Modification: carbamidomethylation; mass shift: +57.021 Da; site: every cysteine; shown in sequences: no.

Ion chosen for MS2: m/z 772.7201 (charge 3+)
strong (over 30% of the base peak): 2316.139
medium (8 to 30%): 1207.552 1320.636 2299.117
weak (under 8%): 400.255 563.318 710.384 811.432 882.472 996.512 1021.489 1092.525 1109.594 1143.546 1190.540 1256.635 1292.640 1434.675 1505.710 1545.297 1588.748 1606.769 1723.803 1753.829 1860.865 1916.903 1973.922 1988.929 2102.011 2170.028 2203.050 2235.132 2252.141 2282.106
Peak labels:
- y4, 400.255
- y5, 563.318
- y6, 710.384
- y7, 811.432
- y8, 882.472
- y9, 996.512
- b9, 1021.489
- b10, 1092.525
- y10, 1109.594
- b11-CH4SO, 1143.546
- b11, 1207.552
- b12-CH4SO, 1256.635
- a12, 1292.640
- b12, 1320.636
- b13, 1434.675
- b14, 1505.710
- b15-H2O, 1588.748
- b15, 1606.769
- y16, 1723.803
- b16, 1753.829
- y17, 1860.865
- b17, 1916.903
- b18, 1973.922
- y18, 1988.929
- y19, 2102.011
- b20, 2170.028
- y20, 2203.050
- precursor, 2316.139
Proposed peptide: LTLQHHM[Oxidation]GSADLNATFYGPVK
Probability: 0.99
Modified residues: oxidation on M7; Calculated monoisotopic mass: 2315.1369 Da; Matched intensity: 86%; Bonds covered: 16 of 20; Measured neutral mass: 2315.138 Da; Stretches of unproven order: H6-S9, P19-V20

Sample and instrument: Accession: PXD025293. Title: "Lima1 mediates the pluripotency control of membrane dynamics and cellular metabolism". Origin (species): Mus musculus. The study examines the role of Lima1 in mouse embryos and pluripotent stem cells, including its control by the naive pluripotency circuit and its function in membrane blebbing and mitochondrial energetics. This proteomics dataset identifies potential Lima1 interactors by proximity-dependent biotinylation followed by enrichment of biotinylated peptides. Sample details: treatment: proximity-dependent biotinylation of Lima1 interactors; extract: anti-biotin antibody enrichment of biotinylated peptides. Proteins were proteolysed with trypsin. The instrument in this experiment was timsTOF Pro. Note that fragments of known charge are reported as if singly charged.